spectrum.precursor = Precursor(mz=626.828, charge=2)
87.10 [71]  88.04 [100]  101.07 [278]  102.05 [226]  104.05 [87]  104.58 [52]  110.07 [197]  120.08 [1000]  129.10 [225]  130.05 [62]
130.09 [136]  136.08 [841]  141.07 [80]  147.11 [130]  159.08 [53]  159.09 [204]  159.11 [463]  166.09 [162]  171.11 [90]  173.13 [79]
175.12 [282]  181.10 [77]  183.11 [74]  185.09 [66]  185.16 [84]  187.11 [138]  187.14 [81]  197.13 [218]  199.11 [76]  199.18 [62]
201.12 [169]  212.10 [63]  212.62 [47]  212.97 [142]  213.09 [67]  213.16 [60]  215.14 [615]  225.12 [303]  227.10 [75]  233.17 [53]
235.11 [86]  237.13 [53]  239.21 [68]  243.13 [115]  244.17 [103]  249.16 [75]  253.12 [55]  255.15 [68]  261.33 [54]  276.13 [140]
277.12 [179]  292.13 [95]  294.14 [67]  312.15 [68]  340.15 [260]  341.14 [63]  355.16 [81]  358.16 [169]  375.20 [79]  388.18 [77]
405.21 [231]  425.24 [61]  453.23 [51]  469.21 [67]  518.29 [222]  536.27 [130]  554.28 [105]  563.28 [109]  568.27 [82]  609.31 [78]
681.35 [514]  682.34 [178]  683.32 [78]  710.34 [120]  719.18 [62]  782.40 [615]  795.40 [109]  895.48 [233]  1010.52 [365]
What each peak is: y1 = 175.12, y3 = 405.21, y4 = 518.29, y5 = 681.35, y6 = 782.40, y7 = 895.48, y8 = 1010.52, b2 = 243.13, b3 = 358.16, y3-NH3 = 388.18, b2-H2O = 225.12, b3-H2O = 340.15, b4-H2O = 453.23, b5-H2O = 554.28, a1 = 102.05, a2 = 215.14, Imm-D = 88.04, Imm-Y = 136.08
Best candidate: ELDLTYITER [90%]
Elemental formula: C55H89N13O20 | Cleavages seen: 7 of 9 | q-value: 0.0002 | From protein: Tensin 3 (TNS3, A0A3Q1MGZ2) | Position in protein: 237-246 | Taxon: Bos taurus | Measured neutral mass: 1251.641 Da | Order taken from the database: E1-L2, T8-E9

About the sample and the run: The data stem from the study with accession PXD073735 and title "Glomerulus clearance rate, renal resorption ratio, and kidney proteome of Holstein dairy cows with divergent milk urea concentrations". The sample comes from Bos taurus. Recorded for this sample: strain: German Holstein; material: kidney cortex and medulla; medium: total mixed ration, 15% crude protein. Protease used: trypsin. For these measurements the instrument was Q Exactive HF.